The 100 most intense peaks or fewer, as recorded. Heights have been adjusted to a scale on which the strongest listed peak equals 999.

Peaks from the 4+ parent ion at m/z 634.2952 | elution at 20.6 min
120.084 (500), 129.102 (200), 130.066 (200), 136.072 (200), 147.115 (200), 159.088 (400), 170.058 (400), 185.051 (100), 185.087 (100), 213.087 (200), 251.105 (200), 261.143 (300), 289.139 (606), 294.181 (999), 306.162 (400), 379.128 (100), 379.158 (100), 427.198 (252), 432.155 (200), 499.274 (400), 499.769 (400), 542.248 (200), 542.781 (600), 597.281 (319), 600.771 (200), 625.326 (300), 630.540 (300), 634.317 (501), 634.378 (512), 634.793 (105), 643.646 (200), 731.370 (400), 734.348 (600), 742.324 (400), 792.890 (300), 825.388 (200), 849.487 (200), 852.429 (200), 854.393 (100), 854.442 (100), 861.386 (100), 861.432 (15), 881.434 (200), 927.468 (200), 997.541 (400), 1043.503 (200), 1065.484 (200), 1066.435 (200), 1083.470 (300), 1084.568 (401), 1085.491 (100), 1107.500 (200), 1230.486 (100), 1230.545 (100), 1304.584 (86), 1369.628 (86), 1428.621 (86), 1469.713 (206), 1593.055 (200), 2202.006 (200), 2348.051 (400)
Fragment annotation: y(1)-H2O 129.102 | y(1) 147.115 | y(2) 294.181 | a(2) 306.162 | y(5) 597.281 | y(6) 734.348 | y(13)(2+) 792.890 | y(14)-H2O(2+) 852.429 | y(14)(2+) 861.432 | y(17)(2+) 1043.503 | y(19) 2348.051
Potential peptides:
* WFDSNYHYVRPTFSHSTDFK [high, 90%]
Mods: none
Molecular formula: C119H156N30O33
Calculated monoisotopic mass: 2533.1451 Da
Backbone bonds with an ion: 8 of 19
Measured neutral mass: 2533.152 Da
Stretches of unproven order: F2-D3, S4-Y6, Y8-S14, S16-D18

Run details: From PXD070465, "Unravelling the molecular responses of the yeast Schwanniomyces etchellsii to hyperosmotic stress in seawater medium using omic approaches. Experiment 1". Experimental condition: organism: Schwanniomyces etchellsii; strain: CECT 11406; material: yeast cells. The digesting enzyme was trypsin. Instrument of acquisition: TripleTOF 6600+.